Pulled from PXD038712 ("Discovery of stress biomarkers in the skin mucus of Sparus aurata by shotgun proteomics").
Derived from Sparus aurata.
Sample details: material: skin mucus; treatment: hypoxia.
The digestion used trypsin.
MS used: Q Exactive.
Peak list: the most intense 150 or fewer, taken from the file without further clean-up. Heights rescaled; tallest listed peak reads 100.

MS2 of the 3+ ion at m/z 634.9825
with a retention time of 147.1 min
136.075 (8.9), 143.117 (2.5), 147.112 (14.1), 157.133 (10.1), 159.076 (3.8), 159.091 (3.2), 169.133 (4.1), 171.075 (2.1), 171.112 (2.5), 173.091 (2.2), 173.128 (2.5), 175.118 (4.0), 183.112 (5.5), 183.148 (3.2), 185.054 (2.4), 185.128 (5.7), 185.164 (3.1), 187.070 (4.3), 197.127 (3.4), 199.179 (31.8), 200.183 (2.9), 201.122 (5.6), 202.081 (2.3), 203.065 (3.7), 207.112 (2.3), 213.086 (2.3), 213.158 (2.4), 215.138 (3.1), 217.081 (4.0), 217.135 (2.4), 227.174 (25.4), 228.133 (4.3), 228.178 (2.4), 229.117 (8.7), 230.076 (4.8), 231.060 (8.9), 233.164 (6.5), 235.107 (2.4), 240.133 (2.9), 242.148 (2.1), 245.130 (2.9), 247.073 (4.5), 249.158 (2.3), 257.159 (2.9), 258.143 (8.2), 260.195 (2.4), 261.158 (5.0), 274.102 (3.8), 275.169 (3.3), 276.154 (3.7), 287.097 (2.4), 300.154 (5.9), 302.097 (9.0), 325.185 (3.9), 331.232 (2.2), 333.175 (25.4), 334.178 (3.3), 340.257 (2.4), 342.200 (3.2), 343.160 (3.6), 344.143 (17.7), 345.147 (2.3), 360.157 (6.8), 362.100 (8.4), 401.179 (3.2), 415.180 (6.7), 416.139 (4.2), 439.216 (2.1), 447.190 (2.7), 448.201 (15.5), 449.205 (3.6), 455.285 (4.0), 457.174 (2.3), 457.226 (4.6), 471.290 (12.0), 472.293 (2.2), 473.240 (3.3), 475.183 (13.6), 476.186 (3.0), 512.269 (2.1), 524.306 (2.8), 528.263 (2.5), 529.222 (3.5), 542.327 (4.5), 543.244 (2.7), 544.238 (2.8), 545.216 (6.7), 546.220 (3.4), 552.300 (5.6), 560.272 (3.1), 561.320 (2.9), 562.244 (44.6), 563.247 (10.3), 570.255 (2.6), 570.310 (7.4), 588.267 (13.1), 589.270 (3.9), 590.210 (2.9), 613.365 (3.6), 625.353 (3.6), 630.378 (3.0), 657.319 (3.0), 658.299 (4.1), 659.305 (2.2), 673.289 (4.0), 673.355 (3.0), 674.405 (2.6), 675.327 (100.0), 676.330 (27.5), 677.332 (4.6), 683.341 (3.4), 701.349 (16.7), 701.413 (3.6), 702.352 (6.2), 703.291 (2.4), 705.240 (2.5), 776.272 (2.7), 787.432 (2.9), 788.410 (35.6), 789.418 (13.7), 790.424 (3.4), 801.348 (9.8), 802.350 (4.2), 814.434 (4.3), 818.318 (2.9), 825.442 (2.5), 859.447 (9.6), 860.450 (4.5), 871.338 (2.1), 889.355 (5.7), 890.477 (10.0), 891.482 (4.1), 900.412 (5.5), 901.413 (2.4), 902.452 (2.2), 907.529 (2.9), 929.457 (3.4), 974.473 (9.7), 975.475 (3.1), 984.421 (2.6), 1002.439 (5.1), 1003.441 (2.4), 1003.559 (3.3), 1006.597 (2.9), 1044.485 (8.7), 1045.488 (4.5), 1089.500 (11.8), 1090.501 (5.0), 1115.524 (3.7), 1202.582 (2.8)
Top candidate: LLLDDMLDDAILNDGEK
Assignment confidence: confident
Next best: -
PTMs: none; Monoisotopic mass: 1901.9292 Da; Mass error: -1.9 ppm; Bonds covered: 15 of 16; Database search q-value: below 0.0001; Protein match: Caspase a (LOC115594230, A0A671UXN2); Position in protein: 24-40; Organism: Sparus aurata; Observed mass: 1901.926 Da
Interpreted peaks:
y1+: 147.11
internal-AI-CO: 157.13
internal-DA-CO: 159.08
internal-AI: 185.13
internal-DA: 187.07
a2+: 199.18
a2+ 13C: 200.18
internal-LD-CO: 201.12
internal-ND-CO: 202.08
internal-DD-CO: 203.07
internal-ML-CO: 217.14
b2+: 227.17
internal-LN: 228.13
b2+ 13C: 228.18
internal-LD: 229.12
internal-ND: 230.08
internal-DD: 231.06
internal-ML: 245.13
internal-DM: 247.07
y2-H2O+: 258.14
y2+: 276.15
internal-NDG: 287.10
internal-DAI: 300.15
internal-DDA: 302.10
y3+: 333.18
y3+ 13C: 334.18
b3+: 340.26
internal-LLD: 342.20
internal-LND: 343.16
internal-LDD: 344.14
internal-LDD 13C: 345.15
internal-DML: 360.16
internal-DDM: 362.10
internal-LDDA: 415.18
internal-NDGE: 416.14
y4+: 448.20
y4+ 13C: 449.21
b4+: 455.29
internal-LLDD: 457.23
internal-LDDM: 475.18
internal-LDDM 13C: 476.19
y5-H2O+: 544.24
y5-NH3+: 545.22
y5-NH3+ 13C: 546.22
b5-H2O+: 552.30
y5+: 562.24
y5+ 13C: 563.25
b5+: 570.31
y6-H2O+: 657.32
y6-NH3+: 658.30
y6-NH3+ 13C: 659.31
a6+: 673.36
y6+: 675.33
y6+ 13C: 676.33
y6+ 13C2: 677.33
b6-H2O+: 683.34
b6+: 701.35
b6+ 13C: 702.35
y7+: 788.41
y7+ 13C: 789.42
y7+ 13C2: 790.42
b7+: 814.43
y8+: 859.45
y8+ 13C: 860.45
b8+: 929.46
y9+: 974.47
y9+ 13C: 975.48
b9+: 1044.49
b9+ 13C: 1045.49
y10+: 1089.50
y10+ 13C: 1090.50
b10+: 1115.52
y11+: 1202.58